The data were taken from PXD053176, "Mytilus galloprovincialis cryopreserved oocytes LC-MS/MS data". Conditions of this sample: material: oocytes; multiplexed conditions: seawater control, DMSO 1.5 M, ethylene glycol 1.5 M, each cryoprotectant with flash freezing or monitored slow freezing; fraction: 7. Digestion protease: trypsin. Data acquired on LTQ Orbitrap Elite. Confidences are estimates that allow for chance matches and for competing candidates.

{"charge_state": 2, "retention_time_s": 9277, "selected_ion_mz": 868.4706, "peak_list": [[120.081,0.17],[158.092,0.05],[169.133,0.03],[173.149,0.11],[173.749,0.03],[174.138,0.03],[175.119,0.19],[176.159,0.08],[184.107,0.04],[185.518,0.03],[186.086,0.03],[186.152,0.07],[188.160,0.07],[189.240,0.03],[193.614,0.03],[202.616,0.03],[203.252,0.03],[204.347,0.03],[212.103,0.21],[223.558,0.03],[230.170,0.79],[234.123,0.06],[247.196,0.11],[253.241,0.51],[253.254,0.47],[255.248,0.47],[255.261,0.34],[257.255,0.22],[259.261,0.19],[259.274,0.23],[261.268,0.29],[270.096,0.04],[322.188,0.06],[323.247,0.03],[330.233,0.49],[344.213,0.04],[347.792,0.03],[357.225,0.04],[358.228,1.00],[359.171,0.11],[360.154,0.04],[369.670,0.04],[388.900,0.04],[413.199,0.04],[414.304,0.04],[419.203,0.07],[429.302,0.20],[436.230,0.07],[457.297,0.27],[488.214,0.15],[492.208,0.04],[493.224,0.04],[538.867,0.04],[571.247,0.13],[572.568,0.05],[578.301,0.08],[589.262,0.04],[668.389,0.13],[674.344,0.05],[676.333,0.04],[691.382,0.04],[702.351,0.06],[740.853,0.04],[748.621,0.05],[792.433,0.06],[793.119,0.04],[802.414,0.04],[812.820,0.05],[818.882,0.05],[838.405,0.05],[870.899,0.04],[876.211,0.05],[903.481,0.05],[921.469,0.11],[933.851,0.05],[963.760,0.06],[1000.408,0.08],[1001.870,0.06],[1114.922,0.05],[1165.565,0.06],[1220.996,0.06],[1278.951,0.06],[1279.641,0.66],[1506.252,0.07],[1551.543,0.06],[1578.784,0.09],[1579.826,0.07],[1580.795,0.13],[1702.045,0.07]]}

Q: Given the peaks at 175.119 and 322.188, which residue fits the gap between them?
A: The observed gap, 147.069, agrees with the residue mass of phenylalanine (F), 147.068.

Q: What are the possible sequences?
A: [TMT6plex]-QVPNFETLAANFR (0.99)

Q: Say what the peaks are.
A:
175.119: y1+
322.188: y2+
436.230: y3+
578.301: y5+
691.382: y6+
792.433: y7+
921.469: y8+
1279.641: y11+
358.228: b1+
457.297: b2+
668.389: b4+
158.092: y1-NH3+
419.203: y3-NH3+
1165.565: y10-NH3+
330.233: a1+
429.302: a2+
359.171: int PNF
488.214: int PNFE
492.208: int NFET
589.262: int PNFET
120.081: immonium F
230.170: cleaved tag

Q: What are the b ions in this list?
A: b1, b2 and b4.

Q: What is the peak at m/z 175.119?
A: The peak at m/z 175.119 is the ion y1+, which here means the last residue (R), charge 1+.

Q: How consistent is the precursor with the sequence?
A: The expected m/z is 868.4701, making the error +0.6 ppm.

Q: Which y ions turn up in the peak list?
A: y1, y2, y3, y5, y6, y7, y8 and y11.